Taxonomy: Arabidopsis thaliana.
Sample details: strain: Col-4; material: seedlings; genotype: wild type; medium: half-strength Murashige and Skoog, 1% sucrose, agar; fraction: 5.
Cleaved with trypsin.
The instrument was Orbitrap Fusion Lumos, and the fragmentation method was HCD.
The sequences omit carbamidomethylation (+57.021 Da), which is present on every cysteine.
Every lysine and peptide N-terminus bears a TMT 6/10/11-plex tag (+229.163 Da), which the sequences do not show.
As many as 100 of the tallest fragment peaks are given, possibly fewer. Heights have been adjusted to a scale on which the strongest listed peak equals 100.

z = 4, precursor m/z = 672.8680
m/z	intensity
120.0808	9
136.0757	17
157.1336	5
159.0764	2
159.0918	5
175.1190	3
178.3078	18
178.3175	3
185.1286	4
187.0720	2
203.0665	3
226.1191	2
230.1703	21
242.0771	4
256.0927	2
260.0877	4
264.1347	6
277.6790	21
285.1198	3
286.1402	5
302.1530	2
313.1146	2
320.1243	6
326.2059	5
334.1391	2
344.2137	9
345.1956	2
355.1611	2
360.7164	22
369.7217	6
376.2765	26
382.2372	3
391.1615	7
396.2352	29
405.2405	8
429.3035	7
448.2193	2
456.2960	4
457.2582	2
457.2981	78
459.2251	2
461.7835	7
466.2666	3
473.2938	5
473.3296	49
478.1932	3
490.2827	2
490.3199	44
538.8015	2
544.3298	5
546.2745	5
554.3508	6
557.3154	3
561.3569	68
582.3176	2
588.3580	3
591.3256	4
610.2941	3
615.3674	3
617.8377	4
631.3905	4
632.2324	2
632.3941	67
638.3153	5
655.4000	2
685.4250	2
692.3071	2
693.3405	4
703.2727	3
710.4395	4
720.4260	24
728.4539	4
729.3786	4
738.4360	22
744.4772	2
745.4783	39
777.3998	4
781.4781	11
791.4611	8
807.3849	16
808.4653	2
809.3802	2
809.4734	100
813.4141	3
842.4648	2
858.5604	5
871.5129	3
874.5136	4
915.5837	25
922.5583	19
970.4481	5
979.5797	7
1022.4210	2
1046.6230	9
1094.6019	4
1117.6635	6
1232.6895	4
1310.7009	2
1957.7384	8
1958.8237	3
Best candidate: NLPPSAIGDSAGFDAMGLLAANK (99%)
PTMs: only the fixed ones
Elemental formula: C113[13C]8H196N28[15N]2O36S
Calculated mass: 2687.4358 Da
Bond coverage: 18 of 22
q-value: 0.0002
Measured neutral mass: 2687.443 Da
Peak labels:
| m/z | ion |
|---|---|
| 376.2765 | y1 |
| 490.3199 | y2 |
| 561.3569 | y3 |
| 632.3941 | y4 |
| 745.4783 | y5 |
| 858.5604 | y6 |
| 915.5837 | y7 |
| 1046.6230 | y8 |
| 1117.6635 | y9 |
| 1232.6895 | y10 |
| 344.2137 | b1 |
| 457.2981 | b2 |
| 554.3508 | b3 |
| 738.4360 | b5 |
| 809.4734 | b6 |
| 922.5583 | b7 |
| 979.5797 | b8 |
| 1094.6019 | b9 |
| 473.2938 | y2-NH3 |
| 544.3298 | y3-NH3 |
| 615.3674 | y4-NH3 |
| 728.4539 | y5-NH3 |
| 720.4260 | b5-H2O |
| 791.4611 | b6-H2O |
| 429.3035 | a2 |
| 710.4395 | a5 |
| 781.4781 | a6 |
| 157.1336 | AI-CO internal |
| 159.0764 | SA internal |
| 185.1286 | AI internal |
| 187.0720 | DA internal |
| 203.0665 | DS internal |
| 242.0771 | GDS-H2O internal |
| 260.0877 | GDS internal |
| 286.1402 | IGD internal |
| 302.1530 | MGL internal |
| 320.1243 | GFD internal |
| 334.1391 | FDA internal |
| 391.1615 | AGFD internal |
| 466.2666 | PPSAI internal |
| 120.0808 | F immonium |
| 230.1703 | cleaved tag |